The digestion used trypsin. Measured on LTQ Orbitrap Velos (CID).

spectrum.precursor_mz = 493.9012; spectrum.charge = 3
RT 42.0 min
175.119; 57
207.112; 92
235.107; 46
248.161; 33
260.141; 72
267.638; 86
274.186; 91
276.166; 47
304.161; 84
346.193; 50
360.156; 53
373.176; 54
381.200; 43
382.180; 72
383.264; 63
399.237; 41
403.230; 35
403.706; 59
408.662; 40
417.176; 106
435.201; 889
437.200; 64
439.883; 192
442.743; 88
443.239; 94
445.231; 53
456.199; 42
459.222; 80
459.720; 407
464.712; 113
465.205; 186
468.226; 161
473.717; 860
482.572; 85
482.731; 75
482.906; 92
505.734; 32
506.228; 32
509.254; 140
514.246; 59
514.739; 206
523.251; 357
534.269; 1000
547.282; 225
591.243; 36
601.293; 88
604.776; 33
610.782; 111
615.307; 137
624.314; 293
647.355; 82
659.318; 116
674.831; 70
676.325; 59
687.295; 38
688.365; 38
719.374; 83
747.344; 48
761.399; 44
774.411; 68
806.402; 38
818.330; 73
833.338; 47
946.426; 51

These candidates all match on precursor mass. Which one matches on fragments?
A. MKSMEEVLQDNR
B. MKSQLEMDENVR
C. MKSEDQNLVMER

The answer is MKSEDQNLVMER, option C.

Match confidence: near certain
What each peak is:
  175.119 y1
  304.161 y2
  435.201 y3
  534.269 y4
  267.638 y4++
  647.355 y5
  761.399 y6
  381.200 y6++
  445.231 y7++
  610.782 y10++
  674.831 y11++
  260.141 b2
  591.243 b5
  360.156 b6++
  833.338 b7
  417.176 b7++
  946.426 b8
  473.717 b8++
  523.251 b9++
  408.662 b7-NH3++
  464.712 b8-H2O++
  465.205 b8-NH3++
  514.246 b9-H2O++
  514.739 b9-NH3++